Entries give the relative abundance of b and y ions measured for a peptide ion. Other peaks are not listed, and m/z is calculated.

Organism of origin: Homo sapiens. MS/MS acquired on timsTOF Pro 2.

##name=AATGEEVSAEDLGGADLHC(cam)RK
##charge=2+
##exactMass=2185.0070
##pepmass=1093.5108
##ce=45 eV
658.304 100.0 b7
713.388 69.1 y5
1013.495 45.7 y9
1060.443 28.4 b11
1126.579 70.4 y10

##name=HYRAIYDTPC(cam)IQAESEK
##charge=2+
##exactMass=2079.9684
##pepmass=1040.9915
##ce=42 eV
691.326 100.0 y6
919.442 79.0 b7
1020.490 69.1 b8
1162.541 67.9 y10
1589.753 61.7 b13

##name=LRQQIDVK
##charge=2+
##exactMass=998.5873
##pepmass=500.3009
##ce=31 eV
246.181 21.5 y2
361.208 28.1 y3
398.251 17.1 b3
474.292 10.3 y4
526.310 61.1 b4
639.394 17.1 b5
730.409 18.7 y6
754.421 100.0 b6
853.489 24.8 b7
886.510 15.4 y7

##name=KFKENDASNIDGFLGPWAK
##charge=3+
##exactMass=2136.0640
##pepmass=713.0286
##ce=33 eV
381.693 65.8 b6^2+
409.732 97.5 y7^2+
460.727 61.4 b8^2+
501.282 100.0 y4
517.749 94.3 b9^2+
558.303 54.4 y5
574.291 70.9 b10^2+
631.804 56.3 b11^2+
660.315 60.7 b12^2+
671.388 86.1 y6
733.849 19.6 b13^2+
762.378 59.5 b6
790.391 24.7 b14^2+
818.456 69.0 y7
833.415 60.7 b7
875.477 53.8 y8
920.447 34.8 b8
990.504 75.9 y9
995.987 55.7 b18^2+
1004.992 58.8 y18^2+
1034.490 64.6 b9
1103.588 37.4 y10
1217.631 15.2 y11